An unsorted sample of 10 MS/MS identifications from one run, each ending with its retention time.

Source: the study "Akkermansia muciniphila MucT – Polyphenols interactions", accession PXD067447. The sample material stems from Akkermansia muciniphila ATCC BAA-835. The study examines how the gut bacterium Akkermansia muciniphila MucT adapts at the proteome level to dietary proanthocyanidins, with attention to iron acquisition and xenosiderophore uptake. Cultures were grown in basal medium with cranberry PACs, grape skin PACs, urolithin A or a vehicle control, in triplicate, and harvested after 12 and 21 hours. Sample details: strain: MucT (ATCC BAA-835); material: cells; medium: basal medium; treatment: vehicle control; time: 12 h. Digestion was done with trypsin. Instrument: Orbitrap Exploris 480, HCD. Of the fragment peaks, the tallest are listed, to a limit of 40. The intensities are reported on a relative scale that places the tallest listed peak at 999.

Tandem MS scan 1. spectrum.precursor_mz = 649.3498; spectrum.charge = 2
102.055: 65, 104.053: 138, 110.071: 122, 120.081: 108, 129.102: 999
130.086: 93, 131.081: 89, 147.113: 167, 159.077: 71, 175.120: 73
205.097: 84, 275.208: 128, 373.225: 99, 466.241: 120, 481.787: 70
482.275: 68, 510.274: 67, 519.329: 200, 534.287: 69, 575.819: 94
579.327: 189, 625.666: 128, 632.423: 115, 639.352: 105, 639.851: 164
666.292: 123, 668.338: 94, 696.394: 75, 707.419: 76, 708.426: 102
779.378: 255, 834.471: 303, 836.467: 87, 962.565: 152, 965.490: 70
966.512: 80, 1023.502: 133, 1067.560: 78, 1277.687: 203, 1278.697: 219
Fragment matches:
imm. M: 104.053
imm. F: 120.081
y1-H2O: 129.102
y1-NH3: 130.086
y1: 147.113
b2: 205.097
y2: 275.208
internal PFK: 373.225
y8++: 481.787
y4: 519.329
y10++: 575.819
b6: 666.292
b7: 779.378
y7: 834.471
y8: 962.565
b9: 1023.502
Best hit: FGMKSDLPFKK - fairly confident
Likely interfering peptide: ASGTTHLPLTEEKIQYR, 3+, precursor 648.68. Ions: b2 159.077, y1 175.120, y3 466.241, y4 579.327, b7 668.338, y5 707.419, y6 836.467
RT (min): 20.9

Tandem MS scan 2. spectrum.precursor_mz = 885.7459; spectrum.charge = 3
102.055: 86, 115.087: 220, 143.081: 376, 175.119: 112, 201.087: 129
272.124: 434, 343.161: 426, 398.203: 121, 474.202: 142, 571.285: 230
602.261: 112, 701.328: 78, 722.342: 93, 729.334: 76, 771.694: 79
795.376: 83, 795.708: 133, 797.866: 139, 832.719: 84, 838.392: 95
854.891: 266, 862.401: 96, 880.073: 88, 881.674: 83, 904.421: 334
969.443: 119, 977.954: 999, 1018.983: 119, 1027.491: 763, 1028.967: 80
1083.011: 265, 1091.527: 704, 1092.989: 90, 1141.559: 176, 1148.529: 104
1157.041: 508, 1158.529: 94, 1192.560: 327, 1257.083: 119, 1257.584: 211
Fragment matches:
imm. E: 102.055
a2: 115.087
b2: 143.081
y1: 175.119
internal AE: 201.087
b3: 272.124
b4: 343.161
b5: 474.202
y10++: 571.285
b6: 602.261
b7: 701.328
y13++: 729.334
y21+++: 795.376
y21+++ 13C: 795.708
y14++: 797.866
y22+++: 838.392
y15++: 854.891
precursor-NH3+++: 880.073
y16++: 904.421
y17-NH3++: 969.443
y17++: 977.954
y18-NH3++: 1018.983
y18++: 1027.491
y19-NH3++: 1083.011
y19++: 1091.527
y10: 1141.559
y20-NH3++: 1148.529
y20++: 1157.041
y21++: 1192.560
y22++: 1257.083
y22++ 13C: 1257.584
Best hit: AAEAMQVFVNHNSDQGPNGHGYRR - confident
RT (min): 19.0

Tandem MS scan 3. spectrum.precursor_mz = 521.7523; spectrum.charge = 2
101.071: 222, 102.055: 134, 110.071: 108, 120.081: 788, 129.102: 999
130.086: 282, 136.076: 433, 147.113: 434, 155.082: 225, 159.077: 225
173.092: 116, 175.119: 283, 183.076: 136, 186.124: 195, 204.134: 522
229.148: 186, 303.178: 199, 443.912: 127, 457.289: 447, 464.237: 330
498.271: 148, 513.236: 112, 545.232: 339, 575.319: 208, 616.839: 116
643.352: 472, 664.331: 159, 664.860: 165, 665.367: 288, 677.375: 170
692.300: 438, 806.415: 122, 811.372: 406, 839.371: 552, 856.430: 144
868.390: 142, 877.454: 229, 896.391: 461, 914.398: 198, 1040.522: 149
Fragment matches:
imm. F: 120.081
y1-H2O: 129.102
y1-NH3: 130.086
y1: 147.113
a2: 159.077
y2-H2O: 186.124
y2: 204.134
y8++: 464.237
y4: 498.271
precursor-NH3++: 513.236
b5: 545.232
b6: 692.300
a7: 811.372
b7: 839.371
y7: 856.430
a8: 868.390
b8: 896.391
Best hit: DASRDFFGK - confident
RT (min): 20.5

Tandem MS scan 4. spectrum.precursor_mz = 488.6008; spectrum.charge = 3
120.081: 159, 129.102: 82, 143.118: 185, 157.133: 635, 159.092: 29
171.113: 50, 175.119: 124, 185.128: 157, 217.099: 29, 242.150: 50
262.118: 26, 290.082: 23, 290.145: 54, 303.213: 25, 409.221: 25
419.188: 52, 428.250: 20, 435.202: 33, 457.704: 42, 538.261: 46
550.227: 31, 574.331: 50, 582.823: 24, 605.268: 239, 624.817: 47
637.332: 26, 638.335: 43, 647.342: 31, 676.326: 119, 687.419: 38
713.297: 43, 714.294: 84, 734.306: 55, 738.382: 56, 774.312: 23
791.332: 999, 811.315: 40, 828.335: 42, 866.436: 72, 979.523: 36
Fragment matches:
a2: 143.118
b2: 171.113
y1: 175.119
y3: 409.221
y4: 538.261
y10++: 582.823
y5: 637.332
y11-H2O++: 638.335
y11++: 647.342
y6: 738.382
y7: 866.436
y8: 979.523
Best hit: GIEGKIQTVEYAR - confident
Likely interfering peptide: AIGEWEDR, 2+, precursor 488.23. Ions: b2 185.128, b3 242.150, y2 290.145, y3 419.188, y4 605.268, y5 734.306, y6 791.332
RT (min): 20.5

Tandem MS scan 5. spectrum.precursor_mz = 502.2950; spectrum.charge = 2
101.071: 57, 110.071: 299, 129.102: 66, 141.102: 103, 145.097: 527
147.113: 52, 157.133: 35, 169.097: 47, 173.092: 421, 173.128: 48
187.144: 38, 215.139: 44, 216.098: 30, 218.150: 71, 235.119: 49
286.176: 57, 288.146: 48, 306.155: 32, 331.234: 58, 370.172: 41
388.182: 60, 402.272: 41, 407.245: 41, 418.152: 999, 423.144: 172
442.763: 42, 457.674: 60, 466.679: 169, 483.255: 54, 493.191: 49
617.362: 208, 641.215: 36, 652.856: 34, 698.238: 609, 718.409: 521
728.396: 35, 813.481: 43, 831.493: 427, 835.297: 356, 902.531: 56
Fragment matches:
y1-H2O: 129.102
a2: 145.097
y1: 147.113
b2: 173.092
internal LT-CO: 187.144
internal LT: 215.139
internal TN: 216.098
y2: 218.150
b3: 286.176
y3: 331.234
internal TNTA: 388.182
y4: 402.272
y8-H2O++: 407.245
y9-H2O++: 442.763
b5-H2O: 483.255
y6: 617.362
y7: 718.409
y8-H2O: 813.481
y8: 831.493
y9: 902.531
Best hit: TALTNTAIAK - confident
RT (min): 14.1

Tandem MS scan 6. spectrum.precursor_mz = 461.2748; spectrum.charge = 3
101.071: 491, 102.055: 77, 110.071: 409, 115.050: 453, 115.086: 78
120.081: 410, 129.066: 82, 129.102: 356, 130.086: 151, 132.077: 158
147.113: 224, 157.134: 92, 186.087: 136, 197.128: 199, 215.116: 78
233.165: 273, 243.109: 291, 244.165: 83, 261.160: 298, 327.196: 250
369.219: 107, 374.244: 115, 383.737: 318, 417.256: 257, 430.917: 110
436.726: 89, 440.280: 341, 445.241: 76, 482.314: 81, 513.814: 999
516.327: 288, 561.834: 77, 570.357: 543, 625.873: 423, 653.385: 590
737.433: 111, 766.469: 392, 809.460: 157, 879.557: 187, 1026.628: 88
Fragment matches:
imm. Q: 101.071
imm. H: 110.071
b2: 115.050
imm. F: 120.081
y1-H2O: 129.102
y1-NH3: 130.086
y1: 147.113
internal GQ: 186.087
a3: 215.116
internal IF-CO: 233.165
b3: 243.109
internal IF: 261.160
y5++: 327.196
internal IFL: 374.244
y6++: 383.737
y7++: 440.280
y8++: 513.814
y4: 516.327
y9++: 570.357
y10-NH3++: 625.873
y5: 653.385
y6: 766.469
y7: 879.557
y8: 1026.628
Best hit: GGQIFLLHNRVK - confident
RT (min): 20.5

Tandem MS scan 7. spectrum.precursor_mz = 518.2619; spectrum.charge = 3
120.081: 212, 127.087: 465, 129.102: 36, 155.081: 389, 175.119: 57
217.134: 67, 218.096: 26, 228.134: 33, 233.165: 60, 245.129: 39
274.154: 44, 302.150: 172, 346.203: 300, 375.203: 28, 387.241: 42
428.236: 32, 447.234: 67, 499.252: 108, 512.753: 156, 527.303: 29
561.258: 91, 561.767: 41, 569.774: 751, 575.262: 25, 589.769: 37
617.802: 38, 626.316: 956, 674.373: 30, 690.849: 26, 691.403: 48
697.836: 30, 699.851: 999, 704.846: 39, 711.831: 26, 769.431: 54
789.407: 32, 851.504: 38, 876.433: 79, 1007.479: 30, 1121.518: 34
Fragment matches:
imm. F: 120.081
a2: 127.087
b2: 155.081
y1: 175.119
internal PF-CO: 217.134
internal LN: 228.134
internal PF: 245.129
a3: 274.154
b3: 302.150
y5++: 346.203
internal FLN: 375.203
y3-NH3: 428.236
y7++: 447.234
y12+++: 499.252
y8++: 512.753
y4-NH3: 527.303
y9-NH3++: 561.258
y9++: 569.774
y10-NH3++: 617.802
y10++: 626.316
y5-NH3: 674.373
y11-H2O++: 690.849
y5: 691.403
y11++: 699.851
y6-NH3: 789.407
y7-NH3: 876.433
y8-NH3: 1007.479
y9-NH3: 1121.518
Best hit: GPFLNMSDFVNRR - confident
RT (min): 34.1

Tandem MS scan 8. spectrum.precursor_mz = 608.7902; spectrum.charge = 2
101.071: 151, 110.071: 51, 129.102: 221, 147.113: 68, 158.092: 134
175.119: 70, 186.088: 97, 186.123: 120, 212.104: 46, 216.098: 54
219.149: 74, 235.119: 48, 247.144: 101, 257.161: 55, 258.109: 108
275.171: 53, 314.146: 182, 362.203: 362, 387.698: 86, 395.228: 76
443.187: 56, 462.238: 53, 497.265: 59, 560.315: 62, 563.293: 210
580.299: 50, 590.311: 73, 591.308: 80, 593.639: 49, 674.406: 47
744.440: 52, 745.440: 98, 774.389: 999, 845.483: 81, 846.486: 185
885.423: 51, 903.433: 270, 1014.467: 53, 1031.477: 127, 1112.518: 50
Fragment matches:
imm. Q: 101.071
a2: 158.092
y1: 175.119
b2: 186.088
internal PN: 212.104
internal QE: 258.109
b3: 314.146
y6++: 387.698
b4: 443.187
y4: 563.293
y6: 774.389
y7-H2O: 885.423
y7: 903.433
y8-NH3: 1014.467
Best hit: NAQEPNPYQR - confident
RT (min): 11.2

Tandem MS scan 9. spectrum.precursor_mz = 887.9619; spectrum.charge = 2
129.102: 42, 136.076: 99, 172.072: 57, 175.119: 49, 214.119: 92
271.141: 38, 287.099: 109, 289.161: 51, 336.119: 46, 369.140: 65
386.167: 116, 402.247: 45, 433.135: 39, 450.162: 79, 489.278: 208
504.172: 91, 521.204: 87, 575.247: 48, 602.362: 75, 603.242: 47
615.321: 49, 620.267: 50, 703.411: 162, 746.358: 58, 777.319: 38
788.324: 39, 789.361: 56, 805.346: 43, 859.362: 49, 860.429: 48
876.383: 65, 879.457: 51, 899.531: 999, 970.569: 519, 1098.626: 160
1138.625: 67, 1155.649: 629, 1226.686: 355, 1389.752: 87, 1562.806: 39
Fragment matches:
imm. Y: 136.076
internal NG: 172.072
y1: 175.119
b2: 214.119
b3: 271.141
internal NGD: 287.099
y2: 289.161
internal GDY: 336.119
b4-NH3: 369.140
b4: 386.167
y3: 402.247
internal NGDY: 450.162
y4: 489.278
y5: 602.362
b6-NH3: 603.242
b6: 620.267
y6: 703.411
b8-NH3: 788.324
b8: 805.346
b9-NH3: 859.362
b9: 876.383
y8: 899.531
y9: 970.569
y10: 1098.626
y11-NH3: 1138.625
y11: 1155.649
y12: 1226.686
y13: 1389.752
Best hit: VNGDYAGQAPVTLSLNR - confident
RT (min): 27.9

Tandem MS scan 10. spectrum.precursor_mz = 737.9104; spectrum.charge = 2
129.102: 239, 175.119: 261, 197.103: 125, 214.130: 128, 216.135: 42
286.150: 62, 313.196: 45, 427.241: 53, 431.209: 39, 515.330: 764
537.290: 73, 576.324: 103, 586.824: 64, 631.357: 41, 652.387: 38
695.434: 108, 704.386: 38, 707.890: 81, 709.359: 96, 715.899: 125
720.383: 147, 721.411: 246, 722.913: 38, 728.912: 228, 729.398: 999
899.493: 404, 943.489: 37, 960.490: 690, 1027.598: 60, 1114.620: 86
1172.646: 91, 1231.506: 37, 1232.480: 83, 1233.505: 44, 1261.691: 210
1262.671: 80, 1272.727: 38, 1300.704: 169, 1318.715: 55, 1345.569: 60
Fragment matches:
y1: 175.119
b2-NH3: 197.103
b2: 214.130
internal SK: 216.135
y2-NH3: 286.150
b4-NH3: 431.209
y4: 515.330
b10++: 537.290
b5: 576.324
b11++: 586.824
precursor-H2O++: 728.912
precursor-NH3++: 729.398
y8: 899.493
b9: 960.490
y9: 1027.598
y10: 1114.620
b11: 1172.646
y11: 1261.691
b12: 1300.704
Best hit: GRFSKPTADLVQR - confident
RT (min): 14.1